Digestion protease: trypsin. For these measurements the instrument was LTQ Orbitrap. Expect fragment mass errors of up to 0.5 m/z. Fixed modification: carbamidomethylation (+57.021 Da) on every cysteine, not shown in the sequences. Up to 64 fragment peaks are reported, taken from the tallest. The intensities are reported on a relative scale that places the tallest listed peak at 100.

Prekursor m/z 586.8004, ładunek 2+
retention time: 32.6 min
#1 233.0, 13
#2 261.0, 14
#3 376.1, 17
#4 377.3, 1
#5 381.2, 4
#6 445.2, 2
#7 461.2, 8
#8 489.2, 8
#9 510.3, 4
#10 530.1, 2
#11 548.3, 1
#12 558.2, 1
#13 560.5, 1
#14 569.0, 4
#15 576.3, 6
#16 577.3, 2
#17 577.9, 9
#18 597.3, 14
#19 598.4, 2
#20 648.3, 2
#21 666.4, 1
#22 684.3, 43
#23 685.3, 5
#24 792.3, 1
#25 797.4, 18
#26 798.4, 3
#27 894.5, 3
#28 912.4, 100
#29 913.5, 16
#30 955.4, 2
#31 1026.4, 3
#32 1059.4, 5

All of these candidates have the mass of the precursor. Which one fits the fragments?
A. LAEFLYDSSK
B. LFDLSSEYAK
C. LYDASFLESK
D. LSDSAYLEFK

LFDLSSEYAK, candidate B.

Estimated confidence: 99%
Marked peaks: 381.2 (y3), 510.3 (y4), 597.3 (y5), 684.3 (y6), 797.4 (y7), 912.4 (y8), 1059.4 (y9), 261.0 (b2), 376.1 (b3), 489.2 (b4), 576.3 (b5), 792.3 (b7), 1026.4 (b9), 894.5 (y8-18), 233.0 (a2), 461.2 (a4), 577.9 (precursor-18(2+)), 377.3 (b3+i), 577.3 (b5+i), 598.4 (y5+i), 685.3 (y6+i), 798.4 (y7+i), 913.5 (y8+i)